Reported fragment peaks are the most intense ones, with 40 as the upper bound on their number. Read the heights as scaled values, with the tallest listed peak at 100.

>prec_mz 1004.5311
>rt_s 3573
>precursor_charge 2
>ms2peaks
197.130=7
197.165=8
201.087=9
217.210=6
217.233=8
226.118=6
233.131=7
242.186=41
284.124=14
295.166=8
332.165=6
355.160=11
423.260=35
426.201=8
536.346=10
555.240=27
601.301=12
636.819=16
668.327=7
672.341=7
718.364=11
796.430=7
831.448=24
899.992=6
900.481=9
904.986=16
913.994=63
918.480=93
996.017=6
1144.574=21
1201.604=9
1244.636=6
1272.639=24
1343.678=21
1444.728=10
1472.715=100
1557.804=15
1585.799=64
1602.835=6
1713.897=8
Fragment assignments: 201.087 = int(AE) | 226.118 = int(PQ) | 242.186 = int(IK) | 284.124 = int(PEG) | 295.166 = y2 | 355.160 = int(PEGA) | 423.260 = y3 | 426.201 = int(PEGAA) | 536.346 = y4 | 555.240 = int(PEGAAE) | 601.301 = b11++ | 636.819 = b12++ | 672.341 = b13++ | 718.364 = b6 | 831.448 = b7 | 900.481 = y16++ | 904.986 = b17-H2O++ | 913.994 = b17++ | 918.480 = b8 | 996.017 = precursor-NH3++ | 1144.574 = b10 | 1201.604 = b11 | 1244.636 = a12 | 1272.639 = b12 | 1343.678 = b13 | 1444.728 = a14 | 1472.715 = b14 | 1557.804 = a15 | 1585.799 = b15 | 1713.897 = b16
Potential peptides:
1. (pyro)-QPPQQRLSPEGAAEIKIY: 99%
Calculated mass: 2007.0425 Da
Matched intensity: 91%
Bonds covered: 12 of 17
Protein: Pupal cuticle protein Edg-78E (HERILL_LOCUS13175, A0A7R8Z068)
Species: Hermetia illucens
Neutral mass: 2007.048 Da
Residues the ladder does not order: Q1-P2, P3-R6, P9-E10

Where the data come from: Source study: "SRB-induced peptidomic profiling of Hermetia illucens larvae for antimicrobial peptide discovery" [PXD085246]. Source organism: Hermetia illucens. The workflow contained no protease digestion step. MS instrument: Q Exactive HF-X | fragmentation: HCD.